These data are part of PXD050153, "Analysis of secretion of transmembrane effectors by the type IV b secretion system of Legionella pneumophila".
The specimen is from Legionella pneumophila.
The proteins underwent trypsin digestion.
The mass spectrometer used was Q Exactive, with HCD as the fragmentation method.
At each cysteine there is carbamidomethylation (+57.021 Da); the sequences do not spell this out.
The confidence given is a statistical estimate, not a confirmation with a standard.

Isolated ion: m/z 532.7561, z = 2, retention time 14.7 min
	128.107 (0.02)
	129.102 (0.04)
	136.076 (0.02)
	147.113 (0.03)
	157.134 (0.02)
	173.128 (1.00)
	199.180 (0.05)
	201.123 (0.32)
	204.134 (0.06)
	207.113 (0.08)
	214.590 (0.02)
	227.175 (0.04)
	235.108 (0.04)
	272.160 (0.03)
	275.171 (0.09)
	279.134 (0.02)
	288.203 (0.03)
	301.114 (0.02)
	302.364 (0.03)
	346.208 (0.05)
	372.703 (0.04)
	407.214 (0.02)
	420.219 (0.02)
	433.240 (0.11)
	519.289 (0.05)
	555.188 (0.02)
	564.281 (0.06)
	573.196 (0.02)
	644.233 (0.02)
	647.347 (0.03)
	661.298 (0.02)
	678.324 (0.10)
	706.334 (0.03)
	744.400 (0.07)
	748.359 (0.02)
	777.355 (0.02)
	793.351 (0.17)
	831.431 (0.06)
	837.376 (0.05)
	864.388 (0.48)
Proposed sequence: SLADNMSAAGK
Confidence in the match: 99%
Precursor mass error: +0.8 ppm
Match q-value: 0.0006
Observed mass: 1063.498 Da
Peak annotations: y1-H2O 129.102, y1 147.113, a2 173.128, b2 201.123, y2 204.134, b3 272.160, y3 275.171, int ADN 301.114, y4 346.208, y5 433.240, y6 564.281, y7-NH3 661.298, y7 678.324, y8 793.351, y9 864.388